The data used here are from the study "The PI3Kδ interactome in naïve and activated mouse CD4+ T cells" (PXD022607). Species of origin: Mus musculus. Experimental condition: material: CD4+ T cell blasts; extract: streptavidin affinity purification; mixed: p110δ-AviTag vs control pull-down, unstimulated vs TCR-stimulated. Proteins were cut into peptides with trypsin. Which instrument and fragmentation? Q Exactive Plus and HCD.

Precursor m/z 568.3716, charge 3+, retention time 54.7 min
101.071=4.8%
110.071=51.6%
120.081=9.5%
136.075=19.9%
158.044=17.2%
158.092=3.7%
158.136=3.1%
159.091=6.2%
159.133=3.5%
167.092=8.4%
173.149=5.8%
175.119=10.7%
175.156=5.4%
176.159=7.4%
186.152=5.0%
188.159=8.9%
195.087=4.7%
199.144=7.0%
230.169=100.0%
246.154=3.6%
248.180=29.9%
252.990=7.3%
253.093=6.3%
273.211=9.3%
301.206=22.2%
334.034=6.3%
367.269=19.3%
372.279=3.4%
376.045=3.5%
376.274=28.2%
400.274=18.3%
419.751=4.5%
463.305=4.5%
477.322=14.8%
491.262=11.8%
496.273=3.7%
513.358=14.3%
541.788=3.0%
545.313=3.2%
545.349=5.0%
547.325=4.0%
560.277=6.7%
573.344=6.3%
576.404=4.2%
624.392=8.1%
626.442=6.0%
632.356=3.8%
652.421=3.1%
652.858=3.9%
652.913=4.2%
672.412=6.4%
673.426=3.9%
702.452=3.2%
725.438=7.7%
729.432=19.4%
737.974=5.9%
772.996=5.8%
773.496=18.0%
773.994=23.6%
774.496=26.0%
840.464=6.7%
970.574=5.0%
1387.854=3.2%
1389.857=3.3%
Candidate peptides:
1) (tmt)-AVLLTQDK(tmt)K(tmt) (99%)
Error: -1.9 ppm; Backbone bonds with an ion: 6 of 8; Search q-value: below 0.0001; Species: Mus musculus; Neutral mass: 1702.093 Da
Annotated peaks: 101.07 -> imm(Q), 230.17 -> cleaved tag, 273.21 -> a1, 301.21 -> b1, 367.27 -> y2++, 372.28 -> a2, 376.27 -> y1, 400.27 -> b2, 513.36 -> b3, 626.44 -> b4, 652.42 -> y7++, 970.57 -> b7